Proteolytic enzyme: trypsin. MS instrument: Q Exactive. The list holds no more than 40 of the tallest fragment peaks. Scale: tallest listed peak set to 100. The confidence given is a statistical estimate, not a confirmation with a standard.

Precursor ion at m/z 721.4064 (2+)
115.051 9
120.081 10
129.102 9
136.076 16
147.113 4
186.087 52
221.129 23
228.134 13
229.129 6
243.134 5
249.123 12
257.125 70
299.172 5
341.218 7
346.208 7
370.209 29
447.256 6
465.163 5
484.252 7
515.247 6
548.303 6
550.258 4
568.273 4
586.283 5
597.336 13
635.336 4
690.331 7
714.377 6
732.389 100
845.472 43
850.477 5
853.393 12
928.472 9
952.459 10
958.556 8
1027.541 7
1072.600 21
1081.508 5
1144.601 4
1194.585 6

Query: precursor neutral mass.
1440.798 Da. Working: subtract the proton mass 1.00728 from the m/z, then multiply by 2.

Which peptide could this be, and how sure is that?
(+43.01)-AAAINIIPSTTGAAK
Reliability: probable, 90%
Other candidates: nothing close

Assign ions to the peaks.
ion	m/z
y1	147.113
y4	346.208
y5	447.256
y6	548.303
y7	635.336
y8	732.389
y9	845.472
y10	958.556
y11	1072.600
b1	115.051
b2	186.087
b3	257.125
b4	370.209
b5	484.252
b6	597.336
y1-H2O	129.102
y8-H2O	714.377
a3	229.129
int. IN	228.134
int. AIN	299.172
int. INI	341.218
int. PSTTGA	515.247

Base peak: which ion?
The peak at m/z 732.389 is the ion y8, which here means the last 8 residues (PSTTGAAK), charge 1+.